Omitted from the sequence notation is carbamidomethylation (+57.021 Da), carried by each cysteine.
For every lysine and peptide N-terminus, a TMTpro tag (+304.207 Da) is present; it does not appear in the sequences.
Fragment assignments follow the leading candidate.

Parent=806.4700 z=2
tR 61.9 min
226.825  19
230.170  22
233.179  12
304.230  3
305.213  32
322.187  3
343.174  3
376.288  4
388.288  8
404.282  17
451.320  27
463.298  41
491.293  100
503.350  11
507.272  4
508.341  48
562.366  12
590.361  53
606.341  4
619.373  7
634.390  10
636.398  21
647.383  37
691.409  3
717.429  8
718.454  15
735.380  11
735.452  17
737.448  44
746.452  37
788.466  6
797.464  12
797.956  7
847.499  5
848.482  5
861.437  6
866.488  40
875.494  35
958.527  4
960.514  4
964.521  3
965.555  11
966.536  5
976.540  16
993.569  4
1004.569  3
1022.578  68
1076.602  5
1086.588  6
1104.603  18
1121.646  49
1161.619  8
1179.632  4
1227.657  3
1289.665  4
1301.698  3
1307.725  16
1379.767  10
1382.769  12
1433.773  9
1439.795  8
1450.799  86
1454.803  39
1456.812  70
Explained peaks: {"y1 +K": 451.320, "y2 +G": 508.341, "y3 +Q": 636.398, "y4 +T": 737.448, "y5 +E": 866.488, "y6 +V": 965.555, "y7 +G": 1022.578, "y8 +V": 1121.646, "b1 +W": 491.293, "b2 +V": 590.361, "b3 +G": 647.383, "b4 +V": 746.452, "b5 +E": 875.494, "b6 +T": 976.540, "b7 +Q": 1104.603, "b8 +G": 1161.619, "y3-NH3": 619.373, "y5-H2O": 848.482, "y7-H2O": 1004.569, "b6-H2O": 958.527, "b7-H2O": 1086.588, "a1": 463.298, "a2": 562.366, "a4": 718.454, "a5": 847.499, "a7": 1076.602, "prec-H2O++": 797.464, "prec-NH3++": 797.956, "whole tag": 305.213}
What it could be:
#1 WVGVETQGK, almost certain, 99%
Chemical formula: C61[13C]14H120N14[15N]4O20; Calculated monoisotopic mass: 1610.9277 Da; Mass error: -1.4 ppm; Cleavages seen: 8 of 8; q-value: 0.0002; Measured neutral mass: 1610.925 Da

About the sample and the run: The protease used was trypsin. Tandem mass spectra were obtained on Orbitrap Fusion Lumos.